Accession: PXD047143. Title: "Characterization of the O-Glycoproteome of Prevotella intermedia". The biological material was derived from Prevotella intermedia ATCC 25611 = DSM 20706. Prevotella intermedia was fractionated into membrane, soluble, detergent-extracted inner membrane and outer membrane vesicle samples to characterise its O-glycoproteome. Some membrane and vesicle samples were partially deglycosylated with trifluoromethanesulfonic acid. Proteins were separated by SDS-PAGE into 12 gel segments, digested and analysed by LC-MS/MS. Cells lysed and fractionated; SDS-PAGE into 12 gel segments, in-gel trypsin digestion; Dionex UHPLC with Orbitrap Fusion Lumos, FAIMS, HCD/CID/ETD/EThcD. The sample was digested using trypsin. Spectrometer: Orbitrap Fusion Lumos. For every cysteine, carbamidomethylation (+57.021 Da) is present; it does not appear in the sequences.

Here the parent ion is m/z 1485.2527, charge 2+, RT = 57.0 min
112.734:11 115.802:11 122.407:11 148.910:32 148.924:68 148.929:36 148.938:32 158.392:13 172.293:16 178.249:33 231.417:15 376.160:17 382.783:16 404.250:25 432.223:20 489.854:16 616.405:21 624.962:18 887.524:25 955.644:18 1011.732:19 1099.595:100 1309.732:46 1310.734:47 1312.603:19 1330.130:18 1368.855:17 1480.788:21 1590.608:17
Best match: GINNFIMGAVDQQTGNPLPN[+0.9840]GDVVISGIK
Confidence: 60%
Fragment assignments: 376.160 internal NNF | 404.250 y4 | 616.405 y6 | 887.524 y9 | 1099.595 y11 | 1309.732 y13 | 1310.734 y13 iso1 | 1480.788 y15